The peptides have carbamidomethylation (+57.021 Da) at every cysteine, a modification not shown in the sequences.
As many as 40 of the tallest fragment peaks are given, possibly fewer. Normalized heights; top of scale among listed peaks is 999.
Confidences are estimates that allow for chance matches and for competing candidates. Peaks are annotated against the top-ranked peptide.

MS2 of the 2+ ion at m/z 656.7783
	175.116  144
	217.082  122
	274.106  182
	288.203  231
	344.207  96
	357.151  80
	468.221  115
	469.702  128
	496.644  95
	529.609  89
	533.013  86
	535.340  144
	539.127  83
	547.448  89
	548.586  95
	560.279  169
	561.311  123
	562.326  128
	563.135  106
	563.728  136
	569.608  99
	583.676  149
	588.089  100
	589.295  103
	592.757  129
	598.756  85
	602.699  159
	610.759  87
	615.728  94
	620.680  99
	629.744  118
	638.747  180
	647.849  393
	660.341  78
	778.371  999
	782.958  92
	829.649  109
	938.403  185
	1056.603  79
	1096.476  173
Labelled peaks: y(1) +R = 175.116, y(2) +L = 288.203, y(6) = 778.371, y(7) +C = 938.403, y(7) 2+ = 469.702, y(9) +GT = 1096.476, b(2) +TD = 217.082, b(3) +G = 274.106
Likeliest peptide: TDGTCPYDDLR [99%]
Modified residues: only the fixed ones | Calculated monoisotopic mass: 1311.5401 Da | Matched intensity: 36% | Cleavages seen: 6 of 10 | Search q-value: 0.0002 | Protein: Chorein N-terminal domain-containing protein (TGME49_291180, S8F0C5) | Observed mass: 1311.542 Da | Residues the ladder does not order: T1-D2, P6-D9

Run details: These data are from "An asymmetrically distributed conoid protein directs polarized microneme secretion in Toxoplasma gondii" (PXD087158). The sample was sourced from Toxoplasma gondii ME49. Sample conditions: extract: streptavidin enrichment of biotinylated proteins, in-gel tryptic digest. Proteins were cut into peptides with trypsin.